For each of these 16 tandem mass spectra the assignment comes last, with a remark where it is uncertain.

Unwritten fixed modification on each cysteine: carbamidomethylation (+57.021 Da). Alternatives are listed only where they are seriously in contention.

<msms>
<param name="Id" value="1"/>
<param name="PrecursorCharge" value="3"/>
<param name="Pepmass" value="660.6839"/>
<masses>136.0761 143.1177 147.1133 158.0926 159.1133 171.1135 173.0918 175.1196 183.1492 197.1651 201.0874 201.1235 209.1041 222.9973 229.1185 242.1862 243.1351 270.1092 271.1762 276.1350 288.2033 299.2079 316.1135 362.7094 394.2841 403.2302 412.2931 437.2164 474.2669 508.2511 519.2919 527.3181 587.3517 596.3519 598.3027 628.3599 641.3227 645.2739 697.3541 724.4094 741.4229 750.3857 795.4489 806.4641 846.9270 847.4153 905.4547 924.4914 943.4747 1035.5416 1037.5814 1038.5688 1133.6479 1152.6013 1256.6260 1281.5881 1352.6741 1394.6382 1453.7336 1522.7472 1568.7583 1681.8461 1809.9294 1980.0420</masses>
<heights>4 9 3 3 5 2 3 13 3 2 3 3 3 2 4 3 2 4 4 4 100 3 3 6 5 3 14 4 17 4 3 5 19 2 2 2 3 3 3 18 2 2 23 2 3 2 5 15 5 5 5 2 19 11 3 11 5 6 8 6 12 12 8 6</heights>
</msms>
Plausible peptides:
  GLKLDTAEDLEAHIADLR, probability 99%
Monoisotopic mass: 1979.0324 Da | Share of listed intensity explained: 79% | Observed mass: 1979.030 Da
Peaks accounted for: 143.1177 -> a2, 158.0926 -> y1-NH3, 171.1135 -> b2, 173.0918 -> internal-TA, 175.1196 -> y1, 201.0874 -> internal-AE, 201.1235 -> internal-LD-CO, 209.1041 -> internal-AH, 229.1185 -> internal-LD, 242.1862 -> internal-LK, 243.1351 -> internal-LE, 271.1762 -> y2-NH3, 288.2033 -> y2, 299.2079 -> b3, 316.1135 -> internal-AED, 362.7094 -> y6²⁺, 394.2841 -> b4-H2O, 403.2302 -> y3, 412.2931 -> b4, 437.2164 -> internal-HIAD, 474.2669 -> y4, 519.2919 -> y9²⁺, 527.3181 -> b5, 587.3517 -> y5, 628.3599 -> b6, 641.3227 -> y11²⁺, 697.3541 -> b13²⁺, 724.4094 -> y6, 795.4489 -> y7, 846.9270 -> b16²⁺, 924.4914 -> y8, 943.4747 -> b9, 1037.5814 -> y9, 1152.6013 -> y10, 1256.6260 -> b12, 1352.6741 -> y12, 1453.7336 -> y13, 1568.7583 -> y14, 1681.8461 -> y15, 1809.9294 -> y16, 1980.0420 -> precursor

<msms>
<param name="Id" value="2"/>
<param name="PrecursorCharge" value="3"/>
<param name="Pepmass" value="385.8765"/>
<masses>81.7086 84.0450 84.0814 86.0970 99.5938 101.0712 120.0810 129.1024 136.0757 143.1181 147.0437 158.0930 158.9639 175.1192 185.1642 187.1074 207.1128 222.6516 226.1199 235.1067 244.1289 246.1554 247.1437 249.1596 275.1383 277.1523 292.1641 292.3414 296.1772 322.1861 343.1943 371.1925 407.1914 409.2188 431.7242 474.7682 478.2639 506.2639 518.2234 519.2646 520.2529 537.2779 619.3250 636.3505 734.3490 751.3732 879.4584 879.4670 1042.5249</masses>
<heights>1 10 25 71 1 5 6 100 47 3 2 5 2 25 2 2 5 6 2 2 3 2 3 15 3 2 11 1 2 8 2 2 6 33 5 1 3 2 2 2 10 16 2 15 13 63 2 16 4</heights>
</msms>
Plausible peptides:
  LYKDVQSFR, probability 99%
Monoisotopic mass: 1154.6084 Da | Share of listed intensity explained: 75% | Observed mass: 1154.608 Da
Peaks accounted for: 84.0450 -> imm. Q-NH3, 84.0814 -> imm. K-NH3, 86.0970 -> imm. L/I, 101.0712 -> imm. Q, 120.0810 -> imm. F, 136.0757 -> imm. Y, 158.0930 -> y1-NH3, 175.1192 -> y1, 207.1128 -> internal-SF-CO, 235.1067 -> internal-SF, 244.1289 -> internal-KD, 249.1596 -> a2, 277.1523 -> b2, 292.1641 -> internal-YK, 322.1861 -> y2, 343.1943 -> internal-KDV, 407.1914 -> internal-YKD, 409.2188 -> y3, 431.7242 -> y7-NH3²⁺, 506.2639 -> internal-YKDV, 519.2646 -> y4-H2O, 520.2529 -> y4-NH3, 537.2779 -> y4, 619.3250 -> y5-NH3, 636.3505 -> y5, 734.3490 -> y6-NH3, 751.3732 -> y6, 879.4670 -> y7, 1042.5249 -> y8

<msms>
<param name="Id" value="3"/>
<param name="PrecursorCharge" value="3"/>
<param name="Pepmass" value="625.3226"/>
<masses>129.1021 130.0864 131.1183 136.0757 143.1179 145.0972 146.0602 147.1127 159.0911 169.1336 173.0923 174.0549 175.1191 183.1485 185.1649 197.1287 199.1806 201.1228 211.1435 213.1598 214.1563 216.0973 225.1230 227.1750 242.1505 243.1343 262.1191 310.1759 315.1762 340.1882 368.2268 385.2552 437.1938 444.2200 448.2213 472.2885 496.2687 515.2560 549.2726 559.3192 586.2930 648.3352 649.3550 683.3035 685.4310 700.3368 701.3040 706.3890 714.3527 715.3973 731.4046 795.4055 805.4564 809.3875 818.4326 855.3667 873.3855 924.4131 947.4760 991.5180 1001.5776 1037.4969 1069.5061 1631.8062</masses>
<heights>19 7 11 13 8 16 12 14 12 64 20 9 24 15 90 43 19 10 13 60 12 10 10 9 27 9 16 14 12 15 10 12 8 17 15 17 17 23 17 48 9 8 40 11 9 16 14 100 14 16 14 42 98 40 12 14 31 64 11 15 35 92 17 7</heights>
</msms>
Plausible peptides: no confident match
Observed mass: 1872.946 Da

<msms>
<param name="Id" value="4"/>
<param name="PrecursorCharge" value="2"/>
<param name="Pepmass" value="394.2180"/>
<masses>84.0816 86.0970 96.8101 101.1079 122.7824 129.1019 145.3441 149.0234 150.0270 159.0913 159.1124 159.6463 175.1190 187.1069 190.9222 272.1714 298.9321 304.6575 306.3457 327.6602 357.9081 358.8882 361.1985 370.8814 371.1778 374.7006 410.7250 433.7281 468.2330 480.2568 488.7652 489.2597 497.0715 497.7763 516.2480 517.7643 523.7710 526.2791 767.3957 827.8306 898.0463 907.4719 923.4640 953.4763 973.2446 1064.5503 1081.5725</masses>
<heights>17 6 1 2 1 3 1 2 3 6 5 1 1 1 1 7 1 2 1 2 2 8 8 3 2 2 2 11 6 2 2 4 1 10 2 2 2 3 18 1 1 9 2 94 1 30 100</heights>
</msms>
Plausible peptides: unknown
Observed mass: 786.421 Da

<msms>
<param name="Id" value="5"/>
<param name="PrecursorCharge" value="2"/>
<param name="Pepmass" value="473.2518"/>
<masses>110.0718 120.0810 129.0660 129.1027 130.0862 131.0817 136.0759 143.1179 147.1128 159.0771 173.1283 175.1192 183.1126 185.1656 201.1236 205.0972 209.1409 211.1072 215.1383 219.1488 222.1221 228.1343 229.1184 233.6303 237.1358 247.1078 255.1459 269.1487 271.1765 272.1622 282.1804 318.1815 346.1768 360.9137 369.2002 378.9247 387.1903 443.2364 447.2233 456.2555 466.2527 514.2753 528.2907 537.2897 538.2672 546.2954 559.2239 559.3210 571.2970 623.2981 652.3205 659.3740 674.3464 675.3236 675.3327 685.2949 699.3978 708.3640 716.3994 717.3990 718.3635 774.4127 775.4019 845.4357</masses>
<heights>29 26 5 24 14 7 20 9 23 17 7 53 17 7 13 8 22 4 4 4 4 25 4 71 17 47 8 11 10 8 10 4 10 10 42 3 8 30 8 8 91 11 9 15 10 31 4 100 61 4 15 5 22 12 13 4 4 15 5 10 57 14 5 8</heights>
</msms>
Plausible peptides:
  GAVFGAPGNR, probability 90%
Monoisotopic mass: 944.4828 Da | Share of listed intensity explained: 23% | Observed mass: 944.489 Da
Peaks accounted for: 120.0810 -> imm. F, 129.0660 -> b2, 175.1192 -> y1, 228.1343 -> b3, 318.1815 -> internal-AVF, 443.2364 -> y4, 514.2753 -> y5, 571.2970 -> y6, 718.3635 -> y7

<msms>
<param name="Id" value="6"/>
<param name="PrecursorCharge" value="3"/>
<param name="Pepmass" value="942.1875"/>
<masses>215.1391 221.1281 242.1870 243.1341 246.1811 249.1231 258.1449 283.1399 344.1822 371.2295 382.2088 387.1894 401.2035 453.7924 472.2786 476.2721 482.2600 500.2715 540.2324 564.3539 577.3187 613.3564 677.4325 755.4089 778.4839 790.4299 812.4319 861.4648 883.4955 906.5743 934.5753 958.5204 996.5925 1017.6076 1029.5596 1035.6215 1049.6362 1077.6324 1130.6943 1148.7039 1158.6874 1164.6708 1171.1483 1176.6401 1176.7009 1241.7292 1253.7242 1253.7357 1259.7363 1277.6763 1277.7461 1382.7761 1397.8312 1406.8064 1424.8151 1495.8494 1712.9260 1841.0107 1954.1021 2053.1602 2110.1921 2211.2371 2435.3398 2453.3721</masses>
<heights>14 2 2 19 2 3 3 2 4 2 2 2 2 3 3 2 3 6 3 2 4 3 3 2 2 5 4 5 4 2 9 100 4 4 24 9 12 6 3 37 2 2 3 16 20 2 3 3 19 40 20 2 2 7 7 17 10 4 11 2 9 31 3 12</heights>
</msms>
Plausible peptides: no confident match
Observed mass: 2823.541 Da

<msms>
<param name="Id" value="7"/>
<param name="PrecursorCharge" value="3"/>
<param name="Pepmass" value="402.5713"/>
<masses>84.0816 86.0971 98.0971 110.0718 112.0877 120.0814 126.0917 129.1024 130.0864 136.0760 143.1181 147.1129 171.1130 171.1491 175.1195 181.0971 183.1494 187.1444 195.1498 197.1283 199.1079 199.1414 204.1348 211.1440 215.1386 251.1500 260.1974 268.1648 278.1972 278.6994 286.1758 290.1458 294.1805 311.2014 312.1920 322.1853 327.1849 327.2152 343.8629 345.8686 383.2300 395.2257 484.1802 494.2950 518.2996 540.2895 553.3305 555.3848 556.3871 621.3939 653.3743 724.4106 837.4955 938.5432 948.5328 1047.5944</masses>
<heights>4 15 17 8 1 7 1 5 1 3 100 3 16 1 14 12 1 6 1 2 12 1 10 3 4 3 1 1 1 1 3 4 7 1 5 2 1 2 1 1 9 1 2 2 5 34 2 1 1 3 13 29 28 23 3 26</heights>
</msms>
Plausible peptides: unidentified
Observed mass: 1204.692 Da

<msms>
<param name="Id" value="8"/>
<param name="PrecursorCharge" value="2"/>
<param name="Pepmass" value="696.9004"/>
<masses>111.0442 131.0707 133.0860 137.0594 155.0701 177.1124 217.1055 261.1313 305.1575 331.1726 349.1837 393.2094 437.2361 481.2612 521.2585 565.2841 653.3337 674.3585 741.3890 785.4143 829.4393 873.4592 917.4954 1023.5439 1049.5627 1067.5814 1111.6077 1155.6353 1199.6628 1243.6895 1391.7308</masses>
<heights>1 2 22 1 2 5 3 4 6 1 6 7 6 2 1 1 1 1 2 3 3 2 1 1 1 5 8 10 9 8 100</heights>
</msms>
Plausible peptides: not identified
Observed mass: 1391.786 Da

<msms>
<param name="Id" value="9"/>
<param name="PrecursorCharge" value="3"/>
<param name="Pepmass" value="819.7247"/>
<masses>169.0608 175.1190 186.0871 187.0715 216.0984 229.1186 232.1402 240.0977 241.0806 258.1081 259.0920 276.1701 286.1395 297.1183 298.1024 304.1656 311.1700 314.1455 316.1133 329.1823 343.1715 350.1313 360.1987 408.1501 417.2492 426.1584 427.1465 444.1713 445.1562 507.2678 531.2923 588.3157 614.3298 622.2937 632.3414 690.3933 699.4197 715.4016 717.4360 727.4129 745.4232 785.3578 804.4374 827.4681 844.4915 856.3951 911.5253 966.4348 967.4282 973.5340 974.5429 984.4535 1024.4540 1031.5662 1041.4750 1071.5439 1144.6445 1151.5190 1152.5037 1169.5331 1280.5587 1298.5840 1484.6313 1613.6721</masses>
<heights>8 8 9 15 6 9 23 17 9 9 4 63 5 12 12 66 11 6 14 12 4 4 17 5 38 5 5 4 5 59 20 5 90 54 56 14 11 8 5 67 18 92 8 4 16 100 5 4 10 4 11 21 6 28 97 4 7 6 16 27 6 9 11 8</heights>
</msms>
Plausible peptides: no peptide assigned
Observed mass: 2456.152 Da

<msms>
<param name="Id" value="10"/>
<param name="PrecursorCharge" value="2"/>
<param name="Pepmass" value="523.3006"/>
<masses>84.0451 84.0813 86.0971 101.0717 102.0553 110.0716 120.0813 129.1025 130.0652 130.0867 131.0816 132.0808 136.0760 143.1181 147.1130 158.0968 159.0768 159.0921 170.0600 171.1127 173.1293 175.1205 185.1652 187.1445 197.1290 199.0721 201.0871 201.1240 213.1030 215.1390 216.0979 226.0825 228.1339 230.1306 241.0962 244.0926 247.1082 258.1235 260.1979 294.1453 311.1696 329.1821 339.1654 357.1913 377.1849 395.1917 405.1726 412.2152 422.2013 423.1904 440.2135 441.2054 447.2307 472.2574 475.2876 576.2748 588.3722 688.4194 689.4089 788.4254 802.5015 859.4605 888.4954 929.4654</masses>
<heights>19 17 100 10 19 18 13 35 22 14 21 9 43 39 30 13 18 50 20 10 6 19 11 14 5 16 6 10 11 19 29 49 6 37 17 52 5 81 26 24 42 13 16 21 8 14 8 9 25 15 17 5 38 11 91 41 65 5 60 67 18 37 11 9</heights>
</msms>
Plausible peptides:
  ENLTISQIK, probability 90%
Monoisotopic mass: 1044.5815 Da | Share of listed intensity explained: 39% | Taxon: Verticillium dahliae | Observed mass: 1044.587 Da
Peaks accounted for: 84.0451 -> imm. E-H2O, 84.0813 -> imm. K-NH3, 86.0971 -> imm. L/I, 101.0717 -> imm. Q, 102.0553 -> a1, 129.1025 -> y1-H2O, 130.0867 -> y1-NH3, 147.1130 -> y1, 216.0979 -> a2, 226.0825 -> b2-H2O, 244.0926 -> b2, 260.1979 -> y2, 329.1821 -> a3, 339.1654 -> b3-H2O, 440.2135 -> b4-H2O, 475.2876 -> y4, 588.3722 -> y5, 802.5015 -> y7

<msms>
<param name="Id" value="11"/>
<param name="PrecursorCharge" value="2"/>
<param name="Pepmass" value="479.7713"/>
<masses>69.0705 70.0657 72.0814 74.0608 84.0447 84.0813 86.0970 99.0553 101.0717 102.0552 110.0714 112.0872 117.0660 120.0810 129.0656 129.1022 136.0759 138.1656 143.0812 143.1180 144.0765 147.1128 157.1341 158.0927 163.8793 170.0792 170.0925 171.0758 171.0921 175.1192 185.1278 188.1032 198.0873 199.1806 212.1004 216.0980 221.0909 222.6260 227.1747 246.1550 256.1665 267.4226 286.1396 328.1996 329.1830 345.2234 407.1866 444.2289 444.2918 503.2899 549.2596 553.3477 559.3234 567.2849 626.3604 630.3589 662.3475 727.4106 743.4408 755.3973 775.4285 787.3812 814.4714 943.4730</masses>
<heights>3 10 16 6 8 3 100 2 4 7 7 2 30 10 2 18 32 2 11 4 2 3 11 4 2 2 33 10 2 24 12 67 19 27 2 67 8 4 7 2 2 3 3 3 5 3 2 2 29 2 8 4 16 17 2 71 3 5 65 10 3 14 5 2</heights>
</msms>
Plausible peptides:
  TNLTVPSAR, probability 30%
Observed mass: 957.528 Da
Peaks accounted for: 70.0657 -> imm. P, 72.0814 -> imm. V, 74.0608 -> a1, 86.0970 -> imm. L/I, 112.0872 -> imm. R-NH3, 158.0927 -> y1-NH3, 175.1192 -> y1, 188.1032 -> a2, 198.0873 -> b2-H2O, 216.0980 -> b2, 246.1550 -> y2, 329.1830 -> b3, 626.3604 -> b6, 630.3589 -> y6, 743.4408 -> y7

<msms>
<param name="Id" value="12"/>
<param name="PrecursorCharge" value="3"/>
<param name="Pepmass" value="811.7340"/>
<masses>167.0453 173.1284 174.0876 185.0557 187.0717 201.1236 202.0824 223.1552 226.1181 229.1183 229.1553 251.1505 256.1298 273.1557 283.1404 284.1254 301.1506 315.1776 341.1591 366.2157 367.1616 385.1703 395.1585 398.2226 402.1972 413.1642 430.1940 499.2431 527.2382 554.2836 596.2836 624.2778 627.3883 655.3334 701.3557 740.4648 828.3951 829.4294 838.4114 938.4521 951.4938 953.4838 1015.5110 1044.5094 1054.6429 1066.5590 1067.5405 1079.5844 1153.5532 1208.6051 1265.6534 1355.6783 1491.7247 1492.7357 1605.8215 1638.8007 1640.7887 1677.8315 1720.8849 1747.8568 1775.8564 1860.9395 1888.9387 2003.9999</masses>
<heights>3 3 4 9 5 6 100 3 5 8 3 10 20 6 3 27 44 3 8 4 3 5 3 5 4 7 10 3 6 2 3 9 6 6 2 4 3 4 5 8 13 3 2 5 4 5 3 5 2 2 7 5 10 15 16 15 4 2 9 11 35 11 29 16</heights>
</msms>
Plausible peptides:
  SNVEPGEPGWWKPVEEVFHLP, probability 90%
Monoisotopic mass: 2432.1801 Da | Share of listed intensity explained: 62% | Observed mass: 2432.180 Da
Peaks accounted for: 174.0876 -> a2, 185.0557 -> b2-NH3, 187.0717 -> internal-GE, 201.1236 -> internal-VE-CO, 202.0824 -> b2, 223.1552 -> internal-HL-CO, 229.1183 -> internal-VE, 229.1553 -> y2, 251.1505 -> internal-HL, 273.1557 -> a3, 283.1404 -> b3-H2O, 284.1254 -> b3-NH3, 301.1506 -> b3, 341.1591 -> internal-PGW, 366.2157 -> y3, 402.1972 -> a4, 413.1642 -> b4-NH3, 430.1940 -> b4, 527.2382 -> internal-PGWW, 554.2836 -> internal-PVEEV, 624.2778 -> internal-PGEPGW, 655.3334 -> internal-PGWWK, 701.3557 -> internal-PVEEVF, 951.4938 -> y8-H2O, 1066.5590 -> y9, 1605.8215 -> y13-H2O, 1720.8849 -> y14, 1888.9387 -> y16-H2O, 2003.9999 -> y17

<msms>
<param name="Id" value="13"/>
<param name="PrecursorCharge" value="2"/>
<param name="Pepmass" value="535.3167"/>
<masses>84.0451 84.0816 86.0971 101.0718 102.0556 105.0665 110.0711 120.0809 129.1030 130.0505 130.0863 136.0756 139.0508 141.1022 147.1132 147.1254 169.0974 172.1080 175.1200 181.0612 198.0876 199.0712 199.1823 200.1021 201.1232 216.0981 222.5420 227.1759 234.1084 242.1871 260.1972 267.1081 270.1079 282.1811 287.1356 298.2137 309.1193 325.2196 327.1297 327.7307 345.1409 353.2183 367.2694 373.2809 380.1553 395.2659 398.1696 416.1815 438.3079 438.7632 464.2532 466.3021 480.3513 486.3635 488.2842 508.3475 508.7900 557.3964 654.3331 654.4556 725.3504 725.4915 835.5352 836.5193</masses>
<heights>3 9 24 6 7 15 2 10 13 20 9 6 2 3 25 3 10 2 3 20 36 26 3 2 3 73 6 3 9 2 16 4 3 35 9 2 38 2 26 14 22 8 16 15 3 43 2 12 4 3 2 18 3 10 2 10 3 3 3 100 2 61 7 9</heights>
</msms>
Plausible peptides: unassigned
Observed mass: 1068.619 Da

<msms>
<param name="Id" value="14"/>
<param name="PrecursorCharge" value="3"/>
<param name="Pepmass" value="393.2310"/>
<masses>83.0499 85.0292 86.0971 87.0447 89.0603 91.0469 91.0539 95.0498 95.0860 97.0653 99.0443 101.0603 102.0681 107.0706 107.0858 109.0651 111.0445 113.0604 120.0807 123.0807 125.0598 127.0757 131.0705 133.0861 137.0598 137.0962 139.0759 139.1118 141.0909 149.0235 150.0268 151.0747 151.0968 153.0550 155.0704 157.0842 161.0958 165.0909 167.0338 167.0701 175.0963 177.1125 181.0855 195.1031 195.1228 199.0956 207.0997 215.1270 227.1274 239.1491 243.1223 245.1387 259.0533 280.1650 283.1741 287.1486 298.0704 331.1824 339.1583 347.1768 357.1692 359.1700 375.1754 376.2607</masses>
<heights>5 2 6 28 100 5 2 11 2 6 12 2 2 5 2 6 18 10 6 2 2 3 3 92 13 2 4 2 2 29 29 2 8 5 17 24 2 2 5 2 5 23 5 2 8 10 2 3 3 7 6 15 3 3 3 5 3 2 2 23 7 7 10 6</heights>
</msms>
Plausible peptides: unidentified
Observed mass: 1176.671 Da

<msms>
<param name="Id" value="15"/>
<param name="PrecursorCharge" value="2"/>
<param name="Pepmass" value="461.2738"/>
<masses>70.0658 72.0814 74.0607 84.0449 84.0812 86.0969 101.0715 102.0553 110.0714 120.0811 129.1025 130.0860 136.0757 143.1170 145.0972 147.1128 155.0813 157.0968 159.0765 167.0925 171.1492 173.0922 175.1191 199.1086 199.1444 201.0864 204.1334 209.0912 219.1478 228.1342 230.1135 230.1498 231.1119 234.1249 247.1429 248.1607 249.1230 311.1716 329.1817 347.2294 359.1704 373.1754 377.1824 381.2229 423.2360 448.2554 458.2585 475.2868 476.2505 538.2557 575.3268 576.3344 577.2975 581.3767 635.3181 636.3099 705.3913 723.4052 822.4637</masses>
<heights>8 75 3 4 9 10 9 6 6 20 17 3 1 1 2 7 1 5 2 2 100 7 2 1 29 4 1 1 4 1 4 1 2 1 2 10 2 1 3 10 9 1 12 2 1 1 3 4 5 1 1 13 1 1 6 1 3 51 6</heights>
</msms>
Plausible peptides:
  VVVGGYSIK, probability 40%
Observed mass: 920.533 Da
Peaks accounted for: 72.0814 -> imm. V, 84.0812 -> imm. K-NH3, 86.0969 -> imm. L/I, 129.1025 -> y1-H2O, 130.0860 -> y1-NH3, 136.0757 -> imm. Y, 147.1128 -> y1, 157.0968 -> internal-VG, 171.1492 -> a2, 199.1444 -> b2, 347.2294 -> y3, 377.1824 -> internal-VGGY, 705.3913 -> y7-H2O, 723.4052 -> y7

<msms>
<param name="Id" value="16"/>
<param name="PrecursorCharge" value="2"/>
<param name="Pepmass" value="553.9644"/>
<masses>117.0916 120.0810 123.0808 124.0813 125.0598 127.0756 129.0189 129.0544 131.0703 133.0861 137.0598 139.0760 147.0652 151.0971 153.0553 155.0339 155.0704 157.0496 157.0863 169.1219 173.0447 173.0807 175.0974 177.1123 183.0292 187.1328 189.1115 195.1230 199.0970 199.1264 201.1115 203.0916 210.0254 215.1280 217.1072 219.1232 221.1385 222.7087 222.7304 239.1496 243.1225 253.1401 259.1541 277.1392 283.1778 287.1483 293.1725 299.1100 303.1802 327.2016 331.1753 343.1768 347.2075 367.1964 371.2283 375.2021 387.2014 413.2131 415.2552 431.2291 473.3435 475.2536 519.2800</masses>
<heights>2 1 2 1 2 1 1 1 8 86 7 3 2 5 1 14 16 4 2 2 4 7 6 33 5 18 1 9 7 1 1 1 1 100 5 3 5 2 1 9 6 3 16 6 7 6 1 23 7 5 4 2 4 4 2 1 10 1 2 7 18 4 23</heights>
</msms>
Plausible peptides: unknown
Observed mass: 1105.914 Da

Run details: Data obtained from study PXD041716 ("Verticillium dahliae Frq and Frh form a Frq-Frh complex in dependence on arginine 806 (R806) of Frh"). Sample: Verticillium dahliae JR2. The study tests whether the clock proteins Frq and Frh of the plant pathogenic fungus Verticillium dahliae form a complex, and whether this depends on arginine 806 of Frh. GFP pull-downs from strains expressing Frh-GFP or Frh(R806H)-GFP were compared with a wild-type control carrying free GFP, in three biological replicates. Proteins were subjected to digestion with trypsin. Tandem mass spectra were obtained on Q Exactive HF. Note that fragments of known charge are reported as if singly charged.